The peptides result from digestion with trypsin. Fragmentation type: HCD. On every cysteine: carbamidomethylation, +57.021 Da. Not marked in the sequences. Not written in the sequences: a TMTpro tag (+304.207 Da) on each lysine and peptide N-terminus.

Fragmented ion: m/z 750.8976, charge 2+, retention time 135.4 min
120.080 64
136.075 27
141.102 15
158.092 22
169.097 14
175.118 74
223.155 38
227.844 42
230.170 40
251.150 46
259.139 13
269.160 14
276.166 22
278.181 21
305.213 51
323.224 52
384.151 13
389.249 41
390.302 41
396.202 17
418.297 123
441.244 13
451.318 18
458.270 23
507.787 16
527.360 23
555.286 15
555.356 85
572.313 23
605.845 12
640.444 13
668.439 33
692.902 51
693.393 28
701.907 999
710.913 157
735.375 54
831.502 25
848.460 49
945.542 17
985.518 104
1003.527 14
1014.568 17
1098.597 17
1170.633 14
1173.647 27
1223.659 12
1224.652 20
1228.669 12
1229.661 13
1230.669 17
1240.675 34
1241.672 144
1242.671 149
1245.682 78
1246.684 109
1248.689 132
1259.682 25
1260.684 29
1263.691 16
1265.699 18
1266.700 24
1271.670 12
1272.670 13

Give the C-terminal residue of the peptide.
Arginine, symbol R.

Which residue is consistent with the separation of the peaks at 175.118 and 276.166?
Between the peaks lies a gap of 101.048, matching threonine (T), for which the residue mass is 101.048.

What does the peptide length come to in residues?
9 residues in total.

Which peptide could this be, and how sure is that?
{"LHLYNS(+79.97)LTR": "99%"}

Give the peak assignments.
175.118 y1; 276.166 y2; 389.249 y3; 418.297 b1; 555.356 b2; 668.439 b3; 831.502 b4; 945.542 b5; 158.092 y1-NH3; 259.139 y2-NH3; 458.270 y4-H3PO4; 572.313 y5-H3PO4; 735.375 y6-H3PO4; 848.460 y7-H3PO4; 985.518 y8-H3PO4; 1014.568 b6-H3PO4; 507.787 b6-H3PO4++; 390.302 a1; 527.360 a2; 640.444 a3; 701.907 precursor-H3PO4++; 223.155 internal HL-CO; 251.150 internal HL; 136.075 imm(Y); 305.213 whole tag

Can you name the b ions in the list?
b1, b2, b3, b4 and b5.

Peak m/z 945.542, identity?
m/z 945.542 is identified as b5, representing the first 5 residues (LHLYN), charge 1+.

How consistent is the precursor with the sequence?
The calculated m/z comes out at 750.8984, for an error of -1.0 ppm.

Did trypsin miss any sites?
None.